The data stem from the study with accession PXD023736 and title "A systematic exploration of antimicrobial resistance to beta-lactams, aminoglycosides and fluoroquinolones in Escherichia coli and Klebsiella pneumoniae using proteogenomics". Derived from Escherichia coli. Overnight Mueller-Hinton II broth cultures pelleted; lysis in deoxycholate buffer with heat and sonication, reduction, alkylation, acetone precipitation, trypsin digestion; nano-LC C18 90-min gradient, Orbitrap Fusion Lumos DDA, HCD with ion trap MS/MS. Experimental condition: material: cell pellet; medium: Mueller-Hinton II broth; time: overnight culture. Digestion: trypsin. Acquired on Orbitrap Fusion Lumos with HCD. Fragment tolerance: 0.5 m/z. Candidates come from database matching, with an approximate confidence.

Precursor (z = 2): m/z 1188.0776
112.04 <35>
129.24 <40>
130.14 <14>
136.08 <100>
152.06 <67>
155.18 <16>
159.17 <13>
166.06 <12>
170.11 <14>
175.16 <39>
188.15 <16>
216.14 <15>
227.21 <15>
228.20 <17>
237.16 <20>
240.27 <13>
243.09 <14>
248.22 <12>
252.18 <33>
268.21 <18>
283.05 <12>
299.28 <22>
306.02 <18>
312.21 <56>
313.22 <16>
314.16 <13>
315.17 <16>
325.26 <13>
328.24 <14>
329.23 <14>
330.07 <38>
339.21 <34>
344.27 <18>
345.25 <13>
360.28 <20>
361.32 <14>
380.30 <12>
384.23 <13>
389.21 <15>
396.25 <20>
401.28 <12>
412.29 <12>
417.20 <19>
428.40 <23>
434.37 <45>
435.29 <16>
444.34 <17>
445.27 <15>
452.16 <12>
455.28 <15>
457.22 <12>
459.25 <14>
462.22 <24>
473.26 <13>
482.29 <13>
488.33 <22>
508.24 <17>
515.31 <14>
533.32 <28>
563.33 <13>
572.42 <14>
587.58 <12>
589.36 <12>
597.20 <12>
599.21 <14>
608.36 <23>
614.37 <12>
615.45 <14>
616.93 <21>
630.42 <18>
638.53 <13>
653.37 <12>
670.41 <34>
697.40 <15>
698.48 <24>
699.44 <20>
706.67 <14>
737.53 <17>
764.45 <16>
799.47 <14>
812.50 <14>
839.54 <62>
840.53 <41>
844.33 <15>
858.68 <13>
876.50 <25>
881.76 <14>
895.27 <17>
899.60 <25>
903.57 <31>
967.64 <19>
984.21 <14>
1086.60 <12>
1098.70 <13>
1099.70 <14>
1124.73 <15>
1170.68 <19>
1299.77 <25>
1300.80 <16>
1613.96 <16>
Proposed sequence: AGLGYVHNSLSNMQPQVAM(ox)WR, 65%; or AGLGYVHNSLSNM(ox)QPQVAMWR, 30%
The peaks do not settle the modification site.
From protein: Outer membrane protein assembly factor BamA (bamA, P0A942); Measured neutral mass: 2374.141 Da
Matched peaks, taking the likeliest candidate:
b2 129.24
immonium Y 136.08
immonium W 159.17
y1 175.16
b4 299.28
y2-NH3 344.27
a5 434.37
b5-H2O 444.34
b5 462.22
y3 508.24
a6 533.32
a7 670.41
b7 698.48
b8 812.50
y14++ 839.54
b9 899.60
y7 903.57
b11 1099.70